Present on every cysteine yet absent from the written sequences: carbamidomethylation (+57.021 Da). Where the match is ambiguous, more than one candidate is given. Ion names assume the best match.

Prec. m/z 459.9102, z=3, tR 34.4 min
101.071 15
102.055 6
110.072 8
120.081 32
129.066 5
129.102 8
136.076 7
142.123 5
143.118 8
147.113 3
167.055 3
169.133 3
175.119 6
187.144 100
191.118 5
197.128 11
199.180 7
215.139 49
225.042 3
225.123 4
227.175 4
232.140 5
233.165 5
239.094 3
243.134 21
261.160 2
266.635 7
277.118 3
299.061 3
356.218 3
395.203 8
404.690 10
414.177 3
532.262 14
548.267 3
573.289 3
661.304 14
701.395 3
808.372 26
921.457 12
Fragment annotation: y1+ (175.119), y2+ (232.140), y3+ (395.203), y4+ (532.262), y4++ (266.635), y5+ (661.304), y6+ (808.372), y6++ (404.690), y7+ (921.457), b2+ (215.139), y9-H2O++ (573.289), b2-H2O+ (197.128), a2+ (187.144), int II-CO (199.180), int LE-H2O (225.123), int II (227.175), int IF-CO (233.165), int LE (243.134), int IF (261.160), int FE (277.118), int LEI (356.218), int FEH (414.177), imm E (102.055), imm H (110.072), imm F (120.081), imm Y (136.076)
Candidate: TLEIIFEHYGR, very strong
Modifications: none
Calculated mass: 1376.7089 Da
Precursor error: -0.1 ppm
Share of listed intensity explained: 85%
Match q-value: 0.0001
Protein: Flagellar motor switch protein FliM (fliM, C7GBU8)
Position in protein: 53-63
Organism: Roseburia intestinalis
Order not fixed by the main ion series: T1-L2, E3-I4

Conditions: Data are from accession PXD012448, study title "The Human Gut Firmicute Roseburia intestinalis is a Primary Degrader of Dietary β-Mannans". In terms of species, the sample is from Roseburia intestinalis L1-82. The sample: strain: L1-82; genome: PRJNA30005; medium: YCFA with 0.5% glucose; time: mid-exponential phase. The protease here was trypsin. Recorded with HCD fragmentation (instrument: Q Exactive).